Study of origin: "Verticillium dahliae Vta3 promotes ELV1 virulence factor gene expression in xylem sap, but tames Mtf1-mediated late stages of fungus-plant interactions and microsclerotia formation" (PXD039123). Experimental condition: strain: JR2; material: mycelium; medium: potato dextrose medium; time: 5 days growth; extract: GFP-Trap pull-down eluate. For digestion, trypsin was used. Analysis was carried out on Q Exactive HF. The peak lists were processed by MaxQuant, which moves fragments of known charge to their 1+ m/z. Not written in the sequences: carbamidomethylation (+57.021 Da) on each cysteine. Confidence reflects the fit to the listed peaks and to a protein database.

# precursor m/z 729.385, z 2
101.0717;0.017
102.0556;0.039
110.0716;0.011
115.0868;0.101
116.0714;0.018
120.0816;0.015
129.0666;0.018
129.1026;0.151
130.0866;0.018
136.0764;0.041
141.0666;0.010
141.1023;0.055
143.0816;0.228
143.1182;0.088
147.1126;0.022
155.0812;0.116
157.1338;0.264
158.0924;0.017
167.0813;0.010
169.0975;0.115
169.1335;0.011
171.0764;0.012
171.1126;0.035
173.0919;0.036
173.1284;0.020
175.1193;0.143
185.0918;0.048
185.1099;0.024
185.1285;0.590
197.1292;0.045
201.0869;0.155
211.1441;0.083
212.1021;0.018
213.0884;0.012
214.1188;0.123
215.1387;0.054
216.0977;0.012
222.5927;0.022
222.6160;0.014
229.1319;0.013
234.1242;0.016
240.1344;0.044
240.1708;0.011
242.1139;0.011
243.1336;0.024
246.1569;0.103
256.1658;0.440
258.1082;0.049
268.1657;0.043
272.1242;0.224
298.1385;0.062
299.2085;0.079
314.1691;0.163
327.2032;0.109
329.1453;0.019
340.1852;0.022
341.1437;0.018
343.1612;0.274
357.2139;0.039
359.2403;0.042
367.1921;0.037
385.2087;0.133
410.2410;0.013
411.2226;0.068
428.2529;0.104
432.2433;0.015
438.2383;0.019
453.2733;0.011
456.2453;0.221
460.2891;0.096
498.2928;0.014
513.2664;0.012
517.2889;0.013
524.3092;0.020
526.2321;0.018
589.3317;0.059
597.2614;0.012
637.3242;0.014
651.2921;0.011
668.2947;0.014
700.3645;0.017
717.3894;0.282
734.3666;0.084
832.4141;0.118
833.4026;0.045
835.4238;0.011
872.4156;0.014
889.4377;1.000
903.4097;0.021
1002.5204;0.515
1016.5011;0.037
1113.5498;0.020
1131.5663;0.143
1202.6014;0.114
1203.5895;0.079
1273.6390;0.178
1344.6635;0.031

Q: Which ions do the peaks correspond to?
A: 101.0717 is Q immonium, 102.0556 is E immonium, 115.0868 is int. AA-CO, 143.0816 is int. AA, 143.1182 is int. IG-CO, 157.1338 is a2, 158.0924 is y1-NH3, 171.1126 is int. IG, 173.0919 is int. AE-CO, 175.1193 is y1, 185.1285 is b2, 197.1292 is int. TI-H2O, 201.0869 is int. AE, 214.1188 is int. AAA, 215.1387 is int. TI, 229.1319 is y2-NH3, 243.1336 is int. EI, 246.1569 is y2, 256.1658 is b3, 258.1082 is int. QE, 272.1242 is int. AAE, 299.2085 is a4, 314.1691 is int. AEI, 327.2032 is b4, 343.1612 is int. AAAE, 359.2403 is y3, 385.2087 is int. AAEI, 428.2529 is a5, 438.2383 is b5-H2O, 456.2453 is b5, 460.2891 is y4, 589.3317 is y5, 637.3242 is y12 2+, 700.3645 is y6-NH3, 717.3894 is y6, 832.4141 is y7, 872.4156 is y8-NH3, 889.4377 is y8, 1002.5204 is y9, 1113.5498 is y10-H2O, 1131.5663 is y10, 1202.6014 is y11, 1273.6390 is y12

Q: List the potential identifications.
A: IAAAEIGDQETIAR (0.99)